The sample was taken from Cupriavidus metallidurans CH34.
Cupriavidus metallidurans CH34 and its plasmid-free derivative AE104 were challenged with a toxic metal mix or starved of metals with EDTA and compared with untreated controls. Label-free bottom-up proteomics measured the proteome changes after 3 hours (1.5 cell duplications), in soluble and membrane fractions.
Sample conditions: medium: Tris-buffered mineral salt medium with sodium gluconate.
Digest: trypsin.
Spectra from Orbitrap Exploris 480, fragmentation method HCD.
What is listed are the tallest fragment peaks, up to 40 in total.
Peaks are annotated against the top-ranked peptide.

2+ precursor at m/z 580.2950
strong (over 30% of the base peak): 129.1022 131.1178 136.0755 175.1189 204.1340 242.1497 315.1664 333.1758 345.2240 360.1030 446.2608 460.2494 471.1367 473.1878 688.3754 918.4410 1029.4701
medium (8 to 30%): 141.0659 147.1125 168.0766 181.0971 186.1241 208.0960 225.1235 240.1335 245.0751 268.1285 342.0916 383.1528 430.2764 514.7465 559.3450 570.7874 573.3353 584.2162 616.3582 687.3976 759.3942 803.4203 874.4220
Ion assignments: 147.1125 (y1), 204.1340 (y2), 333.1758 (y3), 446.2608 (y4), 559.3450 (y5), 803.4203 (y7), 918.4410 (y8), 242.1497 (b2), 129.1022 (y1-H2O), 186.1241 (y2-H2O), 315.1664 (y3-H2O), 1029.4701 (y9-NH3), 514.7465 (y9-H2O++), 225.1235 (b2-NH3), 584.2162 (b5-NH3), 245.0751 (internal-DE), 342.0916 (internal-DDE-H2O), 360.1030 (internal-DDE), 473.1878 (internal-DDEL)
Suggested sequence: LQDDELIEGK
Estimated probability: 99%
Modifications: none
Formula: C49H82N12O20
Precursor error: -1.2 ppm
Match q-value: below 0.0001
Observed mass: 1158.575 Da
Order taken from the database: L1-Q2, D4-E5